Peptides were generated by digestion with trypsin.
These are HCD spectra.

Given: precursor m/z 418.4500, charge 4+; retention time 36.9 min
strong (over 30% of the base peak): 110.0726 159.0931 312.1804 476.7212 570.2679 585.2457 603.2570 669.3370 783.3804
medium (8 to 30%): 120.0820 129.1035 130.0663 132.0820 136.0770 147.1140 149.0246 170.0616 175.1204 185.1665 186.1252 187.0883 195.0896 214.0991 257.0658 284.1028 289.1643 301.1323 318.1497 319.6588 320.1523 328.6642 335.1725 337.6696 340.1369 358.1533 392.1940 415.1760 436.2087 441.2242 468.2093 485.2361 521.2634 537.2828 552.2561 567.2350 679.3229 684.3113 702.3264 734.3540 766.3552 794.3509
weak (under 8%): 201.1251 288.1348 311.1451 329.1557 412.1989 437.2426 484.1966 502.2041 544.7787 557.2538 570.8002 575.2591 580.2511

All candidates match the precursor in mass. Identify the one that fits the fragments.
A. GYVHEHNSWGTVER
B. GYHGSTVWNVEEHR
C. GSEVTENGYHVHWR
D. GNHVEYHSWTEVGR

It is B, GYHGSTVWNVEEHR. The b and y ions that match come to 2 for A, 14 for B, 2 for C and 1 for D.

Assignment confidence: 0.99
Marked peaks: 175.1204 [y1], 312.1804 [y2], 441.2242 [y3], 570.2679 [y4], 669.3370 [y5], 335.1725 [y5^2], 783.3804 [y6], 392.1940 [y6^2], 485.2361 [y7^2], 358.1533 [b3], 415.1760 [b4], 502.2041 [b5], 603.2570 [b6], 702.3264 [b7], 552.2561 [y4-H2O], 766.3552 [y6-NH3], 476.7212 [y7-NH3^2], 484.1966 [b5-H2O], 585.2457 [b6-H2O], 684.3113 [b7-H2O], 575.2591 [a6], 195.0896 [internal-HG], 201.1251 [internal-TV], 301.1323 [internal-YH], 110.0726 [H immonium], 136.0770 [Y immonium], 159.0931 [W immonium]